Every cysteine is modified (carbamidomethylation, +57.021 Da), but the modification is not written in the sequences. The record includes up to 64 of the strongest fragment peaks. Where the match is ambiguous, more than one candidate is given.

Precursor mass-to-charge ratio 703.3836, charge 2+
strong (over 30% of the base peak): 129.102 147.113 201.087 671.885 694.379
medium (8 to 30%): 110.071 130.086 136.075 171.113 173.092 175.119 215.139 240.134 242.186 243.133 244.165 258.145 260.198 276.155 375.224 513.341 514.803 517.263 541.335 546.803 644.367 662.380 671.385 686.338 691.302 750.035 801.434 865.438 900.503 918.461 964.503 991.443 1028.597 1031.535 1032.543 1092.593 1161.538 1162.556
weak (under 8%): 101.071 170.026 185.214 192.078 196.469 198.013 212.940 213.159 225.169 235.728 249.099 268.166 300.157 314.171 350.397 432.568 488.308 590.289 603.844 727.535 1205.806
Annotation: 147.113 [y1] | 276.155 [y2] | 375.224 [y3] | 488.308 [y4] | 865.438 [y7] | 964.503 [y8] | 1092.593 [y9] | 546.803 [y9^2] | 201.087 [b2] | 314.171 [b3] | 541.335 [b5] | 918.461 [b8] | 1031.535 [b9] | 129.102 [y1-18] | 130.086 [y1-17] | 258.145 [y2-18] | 801.434 [y7-64] | 900.503 [y8-64] | 1028.597 [y9-64] | 514.803 [y9-64^2] | 173.092 [a2] | 513.341 [a5] | 671.385 [parent-64^2] | 694.379 [parent-18^2] | 671.885 [parent-64^2 isotope] | 1032.543 [b9 isotope]
Shortlist: {"EAIKVM(ox)TELVEK": 0.99}
PTMs: oxidation on M6
Mass error: -0.5 ppm
Share of listed intensity explained: 62%
Cleavages seen: 8 of 11
Precursor neutral mass: 1404.753 Da
Order taken from the database: E1-A2, M6-E8

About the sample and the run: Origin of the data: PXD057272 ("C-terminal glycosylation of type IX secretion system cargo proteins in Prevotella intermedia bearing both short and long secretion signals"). The biological source of the sample is Prevotella intermedia ATCC 25611 = DSM 20706. Recorded for this sample: strain: ATCC 25611; medium: brain-heart infusion and tryptic soy broth with hemin, vitamin K and cysteine; time: 24 h growth. The digest was prepared with trypsin. Instrument for these spectra: Orbitrap Fusion Lumos.